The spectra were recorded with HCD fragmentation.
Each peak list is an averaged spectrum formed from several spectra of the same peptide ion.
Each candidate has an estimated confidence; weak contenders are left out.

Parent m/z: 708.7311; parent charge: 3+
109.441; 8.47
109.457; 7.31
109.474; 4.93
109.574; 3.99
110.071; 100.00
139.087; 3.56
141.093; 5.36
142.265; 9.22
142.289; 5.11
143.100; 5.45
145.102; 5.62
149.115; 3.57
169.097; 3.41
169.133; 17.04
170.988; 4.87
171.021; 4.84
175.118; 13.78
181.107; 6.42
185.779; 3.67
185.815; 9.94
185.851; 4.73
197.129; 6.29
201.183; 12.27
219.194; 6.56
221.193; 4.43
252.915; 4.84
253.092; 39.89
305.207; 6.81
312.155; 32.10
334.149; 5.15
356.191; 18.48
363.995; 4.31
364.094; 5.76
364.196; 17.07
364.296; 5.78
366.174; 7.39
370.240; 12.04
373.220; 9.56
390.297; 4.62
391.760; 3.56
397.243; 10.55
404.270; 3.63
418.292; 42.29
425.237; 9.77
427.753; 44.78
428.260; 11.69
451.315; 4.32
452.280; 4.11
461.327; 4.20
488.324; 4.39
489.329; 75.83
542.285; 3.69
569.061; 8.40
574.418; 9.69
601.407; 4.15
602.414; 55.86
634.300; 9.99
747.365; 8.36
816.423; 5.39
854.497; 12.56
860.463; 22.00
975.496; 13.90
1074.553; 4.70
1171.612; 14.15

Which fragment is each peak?
175.118 y(1) | 373.220 y(3) | 634.300 y(5) | 747.365 y(6) | 860.463 y(7) | 975.496 y(8) | 1074.553 y(9) | 1171.612 y(10) | 418.292 b(1) | 489.329 b(2) | 602.414 b(3) | 370.240 b(4)²⁺ | 854.497 b(5) | 427.753 b(5)²⁺ | 356.191 y(3)-NH3 | 390.297 a(1) | 574.418 a(3) | 169.133 internal VP-CO | 197.129 internal VP | 253.092 internal HD | 312.155 internal DVP | 366.174 internal IHD | 425.237 internal PVDI | 110.071 Imm-H | 305.207 cleaved tag | 428.260 b(5)²⁺ 13C

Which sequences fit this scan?
1. [iTRAQ8plex]-LAIHDVPVDIIC[Carbamidomethyl]TPTR, 99%

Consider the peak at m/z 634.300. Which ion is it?
The ion y(5) accounts for m/z 634.300: the last 5 residues (CTPTR), charge 1+.

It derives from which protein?
5-formyltetrahydrofolate cyclo-ligase-like protein COG0212 (COG0212, Q9SRE0), residues 277 to 292.

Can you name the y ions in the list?
y1, y3, y5, y6, y7, y8, y9 and y10.